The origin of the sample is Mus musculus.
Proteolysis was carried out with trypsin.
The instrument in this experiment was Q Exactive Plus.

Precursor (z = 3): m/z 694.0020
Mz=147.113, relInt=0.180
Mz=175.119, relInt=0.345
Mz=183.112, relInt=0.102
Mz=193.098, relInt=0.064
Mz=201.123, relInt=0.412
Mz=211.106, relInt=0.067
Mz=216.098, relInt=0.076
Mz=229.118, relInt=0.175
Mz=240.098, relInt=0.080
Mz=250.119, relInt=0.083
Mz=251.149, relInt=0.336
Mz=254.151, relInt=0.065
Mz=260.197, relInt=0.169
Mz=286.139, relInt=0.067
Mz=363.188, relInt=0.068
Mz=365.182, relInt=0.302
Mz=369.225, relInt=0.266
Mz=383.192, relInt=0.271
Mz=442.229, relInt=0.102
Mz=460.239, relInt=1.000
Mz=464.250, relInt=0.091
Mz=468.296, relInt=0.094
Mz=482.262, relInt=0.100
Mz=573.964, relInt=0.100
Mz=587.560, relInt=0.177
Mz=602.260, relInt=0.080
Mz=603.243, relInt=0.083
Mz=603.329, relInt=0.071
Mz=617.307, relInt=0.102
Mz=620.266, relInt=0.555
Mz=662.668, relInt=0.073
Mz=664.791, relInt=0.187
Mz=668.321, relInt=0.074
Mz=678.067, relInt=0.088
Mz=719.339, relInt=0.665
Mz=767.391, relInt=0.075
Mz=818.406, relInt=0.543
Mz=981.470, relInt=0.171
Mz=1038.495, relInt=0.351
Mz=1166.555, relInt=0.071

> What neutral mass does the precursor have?
2078.984 Da, obtained as 3 × (m/z − 1.00728).

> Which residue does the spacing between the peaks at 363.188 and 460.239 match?
With a residue mass of 97.053, proline (P) matches the gap of 97.051.

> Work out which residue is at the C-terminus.
Lysine (K).

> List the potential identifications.
EVATVDGLEQGYVVC[Carbamidomethyl]PSEK [confident, 99%]

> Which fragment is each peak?
460.24 = y4; 719.34 = y6; 620.27 = y5; 818.41 = y7; 201.12 = a2; 1038.50 = y9; 383.19 = b4-H2O; 147.11 = y1; 229.12 = b2; 981.47 = y8; 442.23 = y4-H2O; 482.26 = b5-H2O; 603.24 = y5-NH3; 602.26 = y5-H2O; 767.39 = b8-H2O; 1166.56 = y10; 363.19 = y3; 286.14 = DGL internal; 211.11 = b2-H2O

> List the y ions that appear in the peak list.
y1, y3, y4, y5, y6, y7, y8, y9 and y10.

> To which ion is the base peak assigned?
The m/z 460.239 peak is y4, meaning the last 4 residues (PSEK), charge 1+.

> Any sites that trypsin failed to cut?
No, none.